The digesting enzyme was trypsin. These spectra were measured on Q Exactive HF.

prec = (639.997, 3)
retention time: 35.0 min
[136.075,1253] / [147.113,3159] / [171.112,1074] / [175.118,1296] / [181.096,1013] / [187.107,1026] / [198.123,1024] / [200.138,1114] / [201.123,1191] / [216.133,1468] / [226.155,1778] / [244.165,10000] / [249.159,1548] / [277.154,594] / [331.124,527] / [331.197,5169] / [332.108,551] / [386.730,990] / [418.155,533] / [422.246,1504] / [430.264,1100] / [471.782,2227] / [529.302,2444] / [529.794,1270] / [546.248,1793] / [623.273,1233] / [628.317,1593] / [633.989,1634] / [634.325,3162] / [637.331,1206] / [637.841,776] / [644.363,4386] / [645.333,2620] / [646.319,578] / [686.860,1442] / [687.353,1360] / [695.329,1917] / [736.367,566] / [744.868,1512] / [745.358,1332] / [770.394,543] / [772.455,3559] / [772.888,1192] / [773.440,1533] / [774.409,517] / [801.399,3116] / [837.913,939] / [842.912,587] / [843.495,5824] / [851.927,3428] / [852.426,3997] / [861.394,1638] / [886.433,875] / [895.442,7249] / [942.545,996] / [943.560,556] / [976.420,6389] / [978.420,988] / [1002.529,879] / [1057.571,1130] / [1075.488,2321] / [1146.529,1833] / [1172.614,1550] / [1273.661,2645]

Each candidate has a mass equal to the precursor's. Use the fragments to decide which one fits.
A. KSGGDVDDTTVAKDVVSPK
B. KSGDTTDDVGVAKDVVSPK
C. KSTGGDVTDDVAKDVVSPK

C; KSTGGDVTDDVAKDVVSPK. Matched b and y fragment ions: 21 for A, 21 for B and 32 for C.

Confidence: near certain
Interpreted peaks: {"y1+": 147.113, "int. VA": 171.112, "int. VS": 187.107, "b2-H2O+": 198.123, "int. AK": 200.138, "int. VT": 201.123, "b2+": 216.133, "y2-H2O+": 226.155, "y2+": 244.165, "int. TGGD": 331.124, "y3+": 331.197, "int. TDD": 332.108, "y7++": 386.730, "y8++": 422.246, "y4+": 430.264, "y9++": 471.782, "y10++": 529.302, "b6+": 546.248, "prec-H2O+++": 633.989, "prec-NH3+++": 634.325, "y12++": 637.331, "y6+": 644.363, "b7+": 645.333, "y13++": 686.860, "b14++": 695.329, "b15++": 744.868, "y7+": 772.455, "y15++": 772.888, "y16++": 801.399, "b17++": 837.913, "y17-H2O++": 842.912, "y8+": 843.495, "y17++": 851.927, "y17++ 13C": 852.426, "b9+": 861.394, "b18++": 886.433, "y18++": 895.442, "y9+": 942.545, "b10+": 976.420, "y10+": 1057.571, "b11+": 1075.488, "b12+": 1146.529, "y11+": 1172.614, "y12+": 1273.661}